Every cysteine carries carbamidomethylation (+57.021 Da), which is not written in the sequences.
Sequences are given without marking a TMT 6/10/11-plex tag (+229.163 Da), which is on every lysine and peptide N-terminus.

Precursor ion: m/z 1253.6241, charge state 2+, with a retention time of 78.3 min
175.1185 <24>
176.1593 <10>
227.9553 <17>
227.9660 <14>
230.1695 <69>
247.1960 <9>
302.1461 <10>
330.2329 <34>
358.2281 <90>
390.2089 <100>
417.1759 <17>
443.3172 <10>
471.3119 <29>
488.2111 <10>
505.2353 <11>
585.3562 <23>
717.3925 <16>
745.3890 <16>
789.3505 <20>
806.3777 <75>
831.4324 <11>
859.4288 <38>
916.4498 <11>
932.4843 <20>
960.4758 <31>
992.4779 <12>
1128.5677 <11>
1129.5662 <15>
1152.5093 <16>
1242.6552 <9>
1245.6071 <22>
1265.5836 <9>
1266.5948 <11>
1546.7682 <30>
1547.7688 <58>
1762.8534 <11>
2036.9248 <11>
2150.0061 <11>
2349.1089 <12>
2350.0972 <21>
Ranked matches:
1) QLNCNTPALLCSVPGFDASGR | firm
Modified residues: only the fixed ones | Formula: C103[13C]4H173N30[15N]O34S2 | Intensity explained: 76% | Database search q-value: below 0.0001 | From protein: Dynein heavy chain, cytoplasmic (Dhc64C, P37276) | Neutral mass: 2505.234 Da
Explained peaks:
175.1185 <24> = y1
176.1593 <10> = n/a
227.9553 <17> = n/a
227.9660 <14> = n/a
230.1695 <69> = tag ion
247.1960 <9> = n/a
302.1461 <10> = y3-NH3
330.2329 <34> = a1
358.2281 <90> = b1
390.2089 <100> = y4
417.1759 <17> = internal-PGFD
443.3172 <10> = a2
471.3119 <29> = b2
488.2111 <10> = y5-NH3
505.2353 <11> = y5
585.3562 <23> = b3
717.3925 <16> = a4
745.3890 <16> = b4
789.3505 <20> = y8-NH3
806.3777 <75> = y8
831.4324 <11> = a5
859.4288 <38> = b5
916.4498 <11> = n/a
932.4843 <20> = a6
960.4758 <31> = b6
992.4779 <12> = y10
1128.5677 <11> = b8
1129.5662 <15> = n/a
1152.5093 <16> = y11
1242.6552 <9> = n/a
1245.6071 <22> = n/a
1265.5836 <9> = y12
1266.5948 <11> = y12 13C
1546.7682 <30> = y15
1547.7688 <58> = n/a
1762.8534 <11> = n/a
2036.9248 <11> = n/a
2150.0061 <11> = n/a
2349.1089 <12> = n/a
2350.0972 <21> = n/a

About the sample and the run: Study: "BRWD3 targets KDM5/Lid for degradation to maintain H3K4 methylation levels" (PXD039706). The origin of the sample is Drosophila melanogaster. Sample conditions: material: embryos; time: 18-24 h after egg laying; extract: anti-HA immunoprecipitation; mixed conditions: BRWD3-HA IP and Oregon-R control IP, 3 replicates each. enzyme=trypsin. The fragmentation method was HCD, and the measurements were made on Orbitrap Fusion.